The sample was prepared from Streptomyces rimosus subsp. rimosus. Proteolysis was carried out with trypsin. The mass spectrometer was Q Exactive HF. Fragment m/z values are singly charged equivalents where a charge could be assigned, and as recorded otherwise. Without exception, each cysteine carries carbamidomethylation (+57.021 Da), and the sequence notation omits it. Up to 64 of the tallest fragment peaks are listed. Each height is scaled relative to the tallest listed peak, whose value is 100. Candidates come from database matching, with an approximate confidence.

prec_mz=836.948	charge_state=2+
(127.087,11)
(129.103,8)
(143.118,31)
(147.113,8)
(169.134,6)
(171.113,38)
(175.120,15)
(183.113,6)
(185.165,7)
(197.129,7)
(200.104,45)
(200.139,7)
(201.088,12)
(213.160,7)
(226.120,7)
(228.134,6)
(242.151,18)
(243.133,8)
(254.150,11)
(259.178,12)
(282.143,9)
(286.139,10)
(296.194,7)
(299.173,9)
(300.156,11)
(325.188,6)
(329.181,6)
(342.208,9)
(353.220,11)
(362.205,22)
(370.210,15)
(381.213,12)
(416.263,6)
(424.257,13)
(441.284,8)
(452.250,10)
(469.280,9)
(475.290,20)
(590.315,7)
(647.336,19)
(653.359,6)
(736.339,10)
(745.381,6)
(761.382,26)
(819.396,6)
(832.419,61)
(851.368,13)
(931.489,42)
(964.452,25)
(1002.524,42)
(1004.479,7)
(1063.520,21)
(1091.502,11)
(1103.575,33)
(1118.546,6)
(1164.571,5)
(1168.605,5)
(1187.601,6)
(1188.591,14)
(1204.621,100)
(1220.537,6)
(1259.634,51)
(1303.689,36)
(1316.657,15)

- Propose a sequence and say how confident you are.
  GIAQVTTAVANGDLSQK, probability 0.99

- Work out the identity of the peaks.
  129.103 y(1)-H2O, 143.118 a(2), 147.113 y(1), 171.113 b(2), 200.104 int(AQ), 200.139 int(QV-CO), 228.134 int(QV), 242.151 b(3), 286.139 int(GDL), 299.173 int(AQV), 329.181 int(QVT), 362.205 y(3), 370.210 b(4), 441.284 a(5), 452.250 b(5)-NH3, 469.280 b(5), 475.290 y(4), 590.315 y(5), 647.336 y(6), 653.359 b(7)-H2O, 761.382 y(7), 832.419 y(8), 931.489 y(9), 1002.524 y(10), 1103.575 y(11), 1187.601 y(12)-NH3, 1204.621 y(12), 1303.689 y(13)

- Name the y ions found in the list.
  y1, y3, y4, y5, y6, y7, y8, y9, y10, y11, y12 and y13.